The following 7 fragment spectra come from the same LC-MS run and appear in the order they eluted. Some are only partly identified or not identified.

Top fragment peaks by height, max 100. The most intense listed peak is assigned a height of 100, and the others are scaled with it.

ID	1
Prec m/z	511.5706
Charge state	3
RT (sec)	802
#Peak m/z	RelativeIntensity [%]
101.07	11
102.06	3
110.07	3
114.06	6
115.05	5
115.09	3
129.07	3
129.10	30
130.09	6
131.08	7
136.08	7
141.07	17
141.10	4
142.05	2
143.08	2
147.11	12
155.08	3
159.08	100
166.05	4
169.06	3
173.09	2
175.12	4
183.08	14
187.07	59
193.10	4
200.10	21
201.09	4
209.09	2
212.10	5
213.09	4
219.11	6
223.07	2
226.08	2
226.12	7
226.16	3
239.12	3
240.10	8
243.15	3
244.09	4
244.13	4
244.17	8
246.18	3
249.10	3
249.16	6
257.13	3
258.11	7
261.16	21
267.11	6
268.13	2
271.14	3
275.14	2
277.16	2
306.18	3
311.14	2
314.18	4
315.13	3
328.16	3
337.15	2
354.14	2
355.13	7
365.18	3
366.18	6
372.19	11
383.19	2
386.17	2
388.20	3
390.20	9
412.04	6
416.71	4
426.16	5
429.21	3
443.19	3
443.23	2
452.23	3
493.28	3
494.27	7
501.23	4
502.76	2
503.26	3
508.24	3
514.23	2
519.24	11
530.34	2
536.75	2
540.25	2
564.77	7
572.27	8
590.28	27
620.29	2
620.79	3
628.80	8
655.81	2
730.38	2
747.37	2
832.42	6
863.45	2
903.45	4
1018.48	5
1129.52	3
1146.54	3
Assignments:
147.11	y_1 +K
261.16	y_2 +N
131.08	y_2^2
390.20	y_3 +E
519.24	y_4 +E
590.28	y_5 +A
832.42	y_6 +K[GG]
416.71	y_6^2
903.45	y_7 +A
452.23	y_7^2
1018.48	y_8 +D
1146.54	y_9 +Q
187.07	b_2 +DA
258.11	b_3 +A
386.17	b_4 +Q
514.23	b_5 +Q
129.10	y_1-H2O
130.09	y_1-NH3
243.15	y_2-H2O
244.13	y_2-NH3
372.19	y_3-H2O
501.23	y_4-H2O
572.27	y_5-H2O
443.23	y_7-H2O^2
1129.52	y_9-NH3
564.77	y_9-H2O^2
628.80	y_10-H2O^2
169.06	b_2-H2O
240.10	b_3-H2O
159.08	a_2
115.09	int(AA-CO)
143.08	int(AA)
173.09	int(AE-CO)
183.08	int(AE-H2O)
200.10	int(AQ)
201.09	int(AE)
244.09	int(QD)
257.13	int(QQ)
271.14	int(AAQ)
314.18	int(AK[GG])
315.13	int(QDA)
328.16	int(AQQ)
429.21	int(DAK[GG])
443.19	int(AQQD)
101.07	imm. Q
102.06	imm. E
Hits: {"DAAQQDAK[GG]AEENK picked at isotope +1": "very strong, 99%"}
Molecular formula: C60H98N20O27; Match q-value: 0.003; Source protein: Ubiquitin domain-containing protein UBFD1 (UBFD1, O14562); Order not fixed by the main ion series: D1-A2

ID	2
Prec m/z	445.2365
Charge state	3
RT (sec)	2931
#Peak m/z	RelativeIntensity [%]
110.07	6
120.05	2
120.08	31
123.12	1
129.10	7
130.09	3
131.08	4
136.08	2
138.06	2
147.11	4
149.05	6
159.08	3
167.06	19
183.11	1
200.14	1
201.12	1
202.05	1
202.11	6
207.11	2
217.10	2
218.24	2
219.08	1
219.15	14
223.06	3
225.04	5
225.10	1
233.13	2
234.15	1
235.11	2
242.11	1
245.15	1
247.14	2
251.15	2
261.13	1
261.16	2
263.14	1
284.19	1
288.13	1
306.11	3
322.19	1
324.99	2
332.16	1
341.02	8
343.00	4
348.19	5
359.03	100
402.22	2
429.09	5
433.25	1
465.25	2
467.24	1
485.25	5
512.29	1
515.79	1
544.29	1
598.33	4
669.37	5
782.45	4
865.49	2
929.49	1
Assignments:
147.11	y_1 +K
261.16	y_2 +N
131.08	y_2^2
348.19	y_3 +S
485.25	y_4 +H
598.33	y_5 +I
669.37	y_6 +A
782.45	y_7 +L
929.49	y_8 +M[Oxidation]
465.25	y_8^2
544.29	y_10^2 +SA
247.14	b_2 +VF
129.10	y_1-H2O
130.09	y_1-NH3
467.24	y_4-H2O
865.49	y_8-CH4SO
433.25	y_8-CH4SO^2
512.29	y_10-CH4SO^2
219.15	a_2
306.11	int(SAM[Oxidation])
322.19	int(AIH)
332.16	int(AM[Oxidation]L)
110.07	imm. H
120.08	imm. F
Hits: {"VFSAM[Oxidation]LAIHSNK": "very strong, 99%"}
Molecular formula: C59H96N16O17S; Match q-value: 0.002; Source protein: U3 small nucleolar RNA-associated protein 6 homolog (UTP6, Q9NYH9); Order not fixed by the main ion series: V1-F2, S3-A4

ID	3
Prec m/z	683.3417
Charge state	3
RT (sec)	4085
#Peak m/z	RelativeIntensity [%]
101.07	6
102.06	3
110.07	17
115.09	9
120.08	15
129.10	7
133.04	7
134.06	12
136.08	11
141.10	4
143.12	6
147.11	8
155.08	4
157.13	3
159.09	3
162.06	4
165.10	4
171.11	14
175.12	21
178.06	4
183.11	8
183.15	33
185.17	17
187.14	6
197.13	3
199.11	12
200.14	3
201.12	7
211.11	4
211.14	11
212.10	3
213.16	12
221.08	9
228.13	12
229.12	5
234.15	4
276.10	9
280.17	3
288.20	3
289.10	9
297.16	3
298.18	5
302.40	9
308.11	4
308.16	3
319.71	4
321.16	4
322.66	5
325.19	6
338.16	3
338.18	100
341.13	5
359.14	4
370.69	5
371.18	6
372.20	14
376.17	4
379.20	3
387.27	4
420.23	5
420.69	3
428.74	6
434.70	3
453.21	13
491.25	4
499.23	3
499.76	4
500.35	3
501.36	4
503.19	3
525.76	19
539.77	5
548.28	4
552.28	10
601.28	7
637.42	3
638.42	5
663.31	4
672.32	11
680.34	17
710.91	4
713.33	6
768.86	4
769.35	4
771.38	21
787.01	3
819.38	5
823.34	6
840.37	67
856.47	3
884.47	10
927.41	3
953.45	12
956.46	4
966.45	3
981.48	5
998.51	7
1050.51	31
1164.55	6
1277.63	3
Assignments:
175.12	y_1 +R
338.18	y_2 +Y
453.21	y_3 +D
552.28	y_4 +V
680.34	y_5 +Q
840.37	y_6 +C[Carbamidomethyl]
420.69	y_6^2
953.45	y_7 +L
1050.51	y_8 +P
525.76	y_8^2
1164.55	y_9 +N
1277.63	y_10 +L
199.11	b_2 +PT
359.14	b_3 +C[Carbamidomethyl]
601.28	b_4 +K[GG]
672.32	b_5 +A
771.38	b_6 +V
884.47	b_7 +L
998.51	b_8 +N
499.76	b_8^2
548.28	b_9^2 +P
321.16	y_2-NH3
663.31	y_5-NH3
823.34	y_6-NH3
341.13	b_3-H2O
981.48	b_8-NH3
491.25	b_8-NH3^2
539.77	b_9-NH3^2
171.11	a_2
856.47	a_7
183.15	int(PL-CO)
185.17	int(VL-CO)
200.14	int(LN-CO)
211.14	int(PL)
212.10	int(NP)
213.16	int(VL)
228.13	int(LN)
289.10	int(C[Carbamidomethyl]Q)
325.19	int(LNP)
371.18	int(PLC[Carbamidomethyl])
499.23	int(PLC[Carbamidomethyl]Q)
503.19	int(C[Carbamidomethyl]QVD)
713.33	int(PLC[Carbamidomethyl]QVD)
101.07	imm. Q
133.04	imm. C(cam)
136.08	imm. Y
Hits: {"PTC[Carbamidomethyl]K[GG]AVLNPLC[Carbamidomethyl]QVDYR": "very strong, 99%"}
Molecular formula: C87H142N26O27S2; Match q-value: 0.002; Source protein: Protein transport protein Sec23B (SEC23B, Q15437); Order not fixed by the main ion series: P1-T2

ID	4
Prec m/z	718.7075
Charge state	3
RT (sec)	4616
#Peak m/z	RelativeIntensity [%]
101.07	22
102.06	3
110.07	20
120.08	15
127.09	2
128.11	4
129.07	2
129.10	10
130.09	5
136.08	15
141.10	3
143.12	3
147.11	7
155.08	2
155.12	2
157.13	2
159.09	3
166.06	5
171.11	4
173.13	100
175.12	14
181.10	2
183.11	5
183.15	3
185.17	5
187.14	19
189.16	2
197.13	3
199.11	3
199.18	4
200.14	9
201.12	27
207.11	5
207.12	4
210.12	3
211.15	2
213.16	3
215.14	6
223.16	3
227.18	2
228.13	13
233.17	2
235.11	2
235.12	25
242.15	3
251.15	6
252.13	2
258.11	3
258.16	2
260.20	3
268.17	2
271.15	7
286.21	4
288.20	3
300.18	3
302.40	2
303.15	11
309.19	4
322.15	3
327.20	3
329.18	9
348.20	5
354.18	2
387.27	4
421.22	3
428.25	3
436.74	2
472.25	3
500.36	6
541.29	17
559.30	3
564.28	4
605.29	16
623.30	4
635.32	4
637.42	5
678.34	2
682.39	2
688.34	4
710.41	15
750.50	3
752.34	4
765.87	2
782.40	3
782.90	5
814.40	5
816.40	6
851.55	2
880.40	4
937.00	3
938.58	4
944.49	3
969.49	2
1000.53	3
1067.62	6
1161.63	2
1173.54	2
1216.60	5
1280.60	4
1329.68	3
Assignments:
175.12	y_1 +R
322.15	y_2 +M[Oxidation]
421.22	y_3 +V
623.30	y_4 +W[Oxidation]
752.34	y_5 +E
880.40	y_6 +Q
1280.60	y_10
765.87	y_12^2 +HI
814.40	y_13^2 +P
201.12	b_2 +TV
329.18	b_3 +Q
428.25	b_4 +V
1161.63	b_11
258.16	y_2-CH4SO
559.30	y_4-CH4SO
605.29	y_4-H2O
816.40	y_6-CH4SO
1000.53	y_8-CH4SO
1216.60	y_10-CH4SO
1329.68	y_11-CH4SO
688.34	y_11-H2O^2
782.40	y_13-CH4SO^2
183.11	b_2-H2O
173.13	a_2
327.20	int(VQV)
348.20	int(PHI)
564.28	int(PHITD)
635.32	int(PHITDA)
101.07	imm. Q
102.06	imm. E
110.07	imm. H
159.09	imm. W
782.90	y_13-CH4SO^2+i
Hits: {"TVQVVPHITDAIQEW[Oxidation]VM[Oxidation]R": "strong, 90%"}
Molecular formula: C95H152N26O29S; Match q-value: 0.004; Source protein: CTP synthase 1 (CTPS1, P17812); Order not fixed by the main ion series: T1-V2, H7-I8, T9-A11

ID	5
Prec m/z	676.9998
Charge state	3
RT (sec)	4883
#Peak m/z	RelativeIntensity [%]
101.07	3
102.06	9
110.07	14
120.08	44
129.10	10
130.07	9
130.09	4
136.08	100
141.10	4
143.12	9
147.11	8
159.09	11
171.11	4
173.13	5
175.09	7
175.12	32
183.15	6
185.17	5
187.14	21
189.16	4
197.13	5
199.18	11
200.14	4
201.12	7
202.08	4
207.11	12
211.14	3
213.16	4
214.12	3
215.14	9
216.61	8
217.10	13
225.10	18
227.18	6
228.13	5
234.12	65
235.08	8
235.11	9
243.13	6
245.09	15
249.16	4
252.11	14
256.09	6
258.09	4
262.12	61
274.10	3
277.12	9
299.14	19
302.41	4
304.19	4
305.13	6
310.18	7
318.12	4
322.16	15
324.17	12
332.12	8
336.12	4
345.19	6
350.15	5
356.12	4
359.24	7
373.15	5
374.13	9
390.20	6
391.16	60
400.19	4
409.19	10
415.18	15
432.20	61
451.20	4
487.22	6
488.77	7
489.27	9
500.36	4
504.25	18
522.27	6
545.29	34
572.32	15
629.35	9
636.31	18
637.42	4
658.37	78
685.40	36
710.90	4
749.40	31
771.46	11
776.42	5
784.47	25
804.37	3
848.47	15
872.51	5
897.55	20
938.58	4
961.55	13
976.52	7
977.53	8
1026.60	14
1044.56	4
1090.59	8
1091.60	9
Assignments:
175.12	y_1 +R
432.20	y_3 +PC[Carbamidomethyl]
216.61	y_3^2
545.29	y_4 +I
658.37	y_5 +I
771.46	y_6 +I
872.51	y_7 +T
1044.56	y_9 +GD
350.15	b_2 +WY
451.20	b_3 +T
318.12	y_2-NH3
415.18	y_3-NH3
804.37	b_7-H2O
322.16	a_2
256.09	int(GDT-H2O)
274.10	int(GDT)
336.12	int(YGD)
136.08	imm. Y
159.09	imm. W
Hits: {"WYTVNSAYGDTIIIPC[Carbamidomethyl]R": "very strong, 99%"}
Molecular formula: C92H137N23O27S; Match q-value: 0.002; Source protein: CD166 antigen (ALCAM, Q13740); Order not fixed by the main ion series: W1-Y2, V4-Y8, G9-D10, P15-C16

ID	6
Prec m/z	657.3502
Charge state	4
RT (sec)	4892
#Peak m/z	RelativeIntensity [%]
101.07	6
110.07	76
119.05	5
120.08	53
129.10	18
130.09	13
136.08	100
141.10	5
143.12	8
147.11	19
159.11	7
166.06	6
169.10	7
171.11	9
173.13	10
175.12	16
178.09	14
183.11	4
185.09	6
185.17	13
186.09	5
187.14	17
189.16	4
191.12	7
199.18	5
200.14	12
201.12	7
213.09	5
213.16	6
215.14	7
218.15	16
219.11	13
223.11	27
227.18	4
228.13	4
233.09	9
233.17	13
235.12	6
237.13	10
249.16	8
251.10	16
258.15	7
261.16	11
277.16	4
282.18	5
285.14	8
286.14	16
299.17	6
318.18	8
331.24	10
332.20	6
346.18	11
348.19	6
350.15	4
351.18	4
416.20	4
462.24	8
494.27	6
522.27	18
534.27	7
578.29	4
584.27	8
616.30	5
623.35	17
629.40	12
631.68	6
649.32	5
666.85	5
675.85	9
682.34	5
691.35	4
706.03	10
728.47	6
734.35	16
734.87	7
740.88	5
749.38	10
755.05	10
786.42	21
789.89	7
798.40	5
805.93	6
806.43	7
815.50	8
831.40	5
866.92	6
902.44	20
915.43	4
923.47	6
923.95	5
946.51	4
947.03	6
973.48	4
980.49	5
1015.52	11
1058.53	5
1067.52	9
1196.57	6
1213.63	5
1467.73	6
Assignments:
147.11	y_1 +K
218.15	y_2 +A
331.24	y_3 +I
629.40	y_6 +GQI
728.47	y_7 +V
815.50	y_8 +S
1213.63	y_11 +TC[Carbamidomethyl]H
675.85	y_12^2 +H
749.38	y_13^2 +F
805.93	y_14^2 +L
946.51	y_17^2 +PAI
286.14	b_3 +DGL
522.27	b_5 +VH
734.35	b_7 +PD
831.40	b_8 +P
416.20	b_8^2
902.44	b_9 +A
1015.52	b_10 +I
129.10	y_1-H2O
130.09	y_1-NH3
200.14	y_2-H2O
201.12	y_2-NH3
666.85	y_12-H2O^2
258.15	a_3
494.27	a_5
282.18	int(PAI)
299.17	int(GQI)
350.15	int(HPD)
101.07	imm. Q
110.07	imm. H
120.08	imm. F
806.43	y_14^2+i
Hits: {"DGLVHPDPAILFHTC[Carbamidomethyl]HSVGQIIAK picked at isotope +1": "very strong, 99%"}
Molecular formula: C118H185N33O33S; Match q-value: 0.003; Source protein: Maestro heat-like repeat-containing protein family member 1 (MROH1, Q8NDA8); Order not fixed by the main ion series: D1-L3, V4-H5, P6-D7, T14-H16, G19-I21

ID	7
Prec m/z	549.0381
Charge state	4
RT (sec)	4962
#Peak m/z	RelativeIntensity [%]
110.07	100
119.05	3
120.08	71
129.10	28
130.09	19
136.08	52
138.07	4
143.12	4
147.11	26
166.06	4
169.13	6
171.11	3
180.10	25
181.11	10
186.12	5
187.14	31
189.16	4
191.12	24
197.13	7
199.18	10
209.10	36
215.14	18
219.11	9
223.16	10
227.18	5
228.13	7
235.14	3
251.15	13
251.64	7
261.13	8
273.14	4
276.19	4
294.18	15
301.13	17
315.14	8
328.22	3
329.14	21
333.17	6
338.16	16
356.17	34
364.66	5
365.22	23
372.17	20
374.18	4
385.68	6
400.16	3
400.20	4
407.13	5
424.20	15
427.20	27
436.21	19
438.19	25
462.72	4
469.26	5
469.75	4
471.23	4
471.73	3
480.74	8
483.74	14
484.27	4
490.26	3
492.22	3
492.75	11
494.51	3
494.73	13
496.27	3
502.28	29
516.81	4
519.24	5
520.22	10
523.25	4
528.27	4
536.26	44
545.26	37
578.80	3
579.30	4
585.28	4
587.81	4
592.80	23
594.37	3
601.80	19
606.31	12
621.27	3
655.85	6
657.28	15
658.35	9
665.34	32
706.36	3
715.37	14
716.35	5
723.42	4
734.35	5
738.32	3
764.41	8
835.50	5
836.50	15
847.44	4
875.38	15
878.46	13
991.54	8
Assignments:
147.11	y_1 +K
294.18	y_2 +F
365.22	y_3 +A
502.28	y_4 +H
251.64	y_4^2
665.34	y_5 +Y
333.17	y_5^2
764.41	y_6 +V
878.46	y_7 +N
991.54	y_8 +L
496.27	y_8^2
494.51	y_17^4
219.11	b_2 +FA
356.17	b_3 +H
469.26	b_4 +I
738.32	b_7 +DGD[Dehydrated]
875.38	b_8 +H
438.19	b_8^2
494.73	b_9^2 +L
545.26	b_10^2 +T
601.80	b_11^2 +L
658.35	b_12^2 +L
715.37	b_13^2 +N
129.10	y_1-H2O
130.09	y_1-NH3
484.27	y_4-H2O
338.16	b_3-H2O
536.26	b_10-H2O^2
592.80	b_11-H2O^2
706.36	b_13-H2O^2
191.12	a_2
181.11	int(AH-CO)
187.14	int(LT-CO)
197.13	int(LT-H2O)
199.18	int(LL-CO)
209.10	int(AH)
215.14	int(LT)
223.16	int(HI-CO)
227.18	int(LL)
228.13	int(LN)
251.15	int(HI)
273.14	int(YH-CO)
301.13	int(YH)
328.22	int(LTL)
372.17	int(YHA)
400.20	int(VYH)
407.13	int(DGD[Dehydrated]H)
471.23	int(VYHA)
519.24	int(YHAF)
110.07	imm. H
120.08	imm. F
136.08	imm. Y
Hits: {"FAHIDGD[Dehydrated]HLTLLNVYHAFK": "weak, 45%", "FAHID[Dehydrated]GDHLTLLNVYHAFK": "weak, 45%"}
Positional isomers that this scan does not fully resolve.
Source protein: ATP-dependent RNA helicase DHX15 (DHX15, O43143)

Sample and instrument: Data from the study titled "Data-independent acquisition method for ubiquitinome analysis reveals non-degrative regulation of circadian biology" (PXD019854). Species sampled: Homo sapiens. The study develops a data-independent acquisition workflow for antibody-enriched diGly (ubiquitin remnant) peptides and applies it to TNF signaling and the circadian ubiquitinome in human cell lines. Sample details: strain: U2OS; material: cells; treatment: MG132 (proteasome inhibitor); dose: 10 µM; time: 4 h; medium: DMEM with 10% fetal bovine serum; extract: diGly (K-ε-GG) antibody enrichment; fraction: pool P2. Proteins were proteolysed with trypsin. For these measurements the instrument was Q Exactive and fragmentation was done by HCD.